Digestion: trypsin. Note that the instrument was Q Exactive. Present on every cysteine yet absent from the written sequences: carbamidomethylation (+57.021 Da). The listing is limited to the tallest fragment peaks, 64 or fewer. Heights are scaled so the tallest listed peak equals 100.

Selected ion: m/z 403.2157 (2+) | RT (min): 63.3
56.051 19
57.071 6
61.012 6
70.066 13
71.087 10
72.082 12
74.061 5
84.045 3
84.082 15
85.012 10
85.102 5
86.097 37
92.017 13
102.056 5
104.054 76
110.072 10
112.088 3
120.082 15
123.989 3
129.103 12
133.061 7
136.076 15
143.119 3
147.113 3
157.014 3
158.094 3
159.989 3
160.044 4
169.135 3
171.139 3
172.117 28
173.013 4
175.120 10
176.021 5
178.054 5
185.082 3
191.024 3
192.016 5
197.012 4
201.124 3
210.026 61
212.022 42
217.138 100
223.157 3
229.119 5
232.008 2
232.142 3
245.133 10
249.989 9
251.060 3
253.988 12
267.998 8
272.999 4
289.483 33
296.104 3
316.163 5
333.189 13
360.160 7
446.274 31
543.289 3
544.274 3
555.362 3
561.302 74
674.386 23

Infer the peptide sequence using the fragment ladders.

The precursor is at m/z 403.2157, its charge is 2+, and its neutral mass is 804.417 Da.

The y-ion series, read from the C-terminus, with a start of 19.018 (water plus a proton):
y1 175.120: +156.102 = R
y2 232.142: +57.022 = G
y3 333.189: +101.047 = T
y4 446.274: +113.085 = L/I
y5 561.302: +115.028 = D
y6 674.386: +113.084 = L/I
Delta mass, final y ion to intact peptide (MH+): 131.04 = M

b ladder from the N-terminus, baseline proton = 1.007:
b2 245.133: +244.126 = a gap that may be F + P, or L/I + M (this step gives no order)
b3 360.160: +115.027 = D

The peptide in the match is MLDLTGR, at 804.416 Da by calculation. Telling L from I takes more than these masses.

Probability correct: 99%
Peak annotations: a2 (217.138); imm(M) (104.054); y5 (561.302); imm(L/I) (86.097); y4 (446.274); y6 (674.386); y3 (333.189); b2 (245.133); y1 (175.120); b3 (360.160); y3-NH3 (316.163); imm(T) (74.061); int LD (229.119); y2 (232.142); int LD-CO (201.124); y1-NH3 (158.094); y5-H2O (543.289); y5-NH3 (544.274); imm(R-NH3) (112.088)